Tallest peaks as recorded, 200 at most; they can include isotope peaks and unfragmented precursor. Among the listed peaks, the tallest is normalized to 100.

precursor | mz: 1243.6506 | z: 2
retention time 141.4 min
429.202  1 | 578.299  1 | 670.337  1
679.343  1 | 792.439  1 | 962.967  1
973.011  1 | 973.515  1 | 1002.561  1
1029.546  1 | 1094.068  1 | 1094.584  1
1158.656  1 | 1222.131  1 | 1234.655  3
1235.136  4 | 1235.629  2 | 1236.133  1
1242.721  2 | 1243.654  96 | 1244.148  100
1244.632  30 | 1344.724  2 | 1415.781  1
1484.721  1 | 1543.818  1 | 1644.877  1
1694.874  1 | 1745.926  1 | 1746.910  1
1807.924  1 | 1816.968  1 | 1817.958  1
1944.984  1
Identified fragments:
578.299 → y5
679.343 → y6 +T
792.439 → y7 +L
1002.561 → y9 +PI
1158.656 → y10 +R
1344.724 → y12 +GE
1415.781 → y13 +A
1543.818 → y14 +Q
1644.877 → y15 +T
1745.926 → y16 +T
1816.968 → y17 +A
1944.984 → y18 +Q
973.011 → y18^2
1029.546 → y19^2 +L
1094.068 → y20^2 +E
429.202 → b4
670.337 → b6 +LQ
1484.721 → b14
1694.874 → b16 +PI
1807.924 → b17 +L
1234.655 → prec-18^2
1235.136 → prec-17^2
973.515 → y18^2 iso1
1235.629 → prec-17^2 iso1
1236.133 → prec-17^2 iso2
1817.958 → y17 iso1
Ranked matches:
1. LGEELQATTQAGERPILTC(+57.02)SALK, firm, 99%
Chemical formula: C105H180N30O37S
Monoisotopic mass: 2485.2846 Da
Precursor error: +0.8 ppm
Explained intensity: 9%
Backbone bonds with an ion: 14 of 22
Residues whose order the peaks leave open: L1-E3, G12-E13, P15-I16, C19-K23

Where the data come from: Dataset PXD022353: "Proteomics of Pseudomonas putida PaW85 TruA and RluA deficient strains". Sample organism: Pseudomonas putida KT2440. Conditions of this sample: strain: PaW85 (KT2440 isogenic); material: whole cells; genotype: truA deletion; medium: M9 glucose + casamino acids; time: mid-log phase. The sample was digested using trypsin. Spectra from LTQ Orbitrap XL.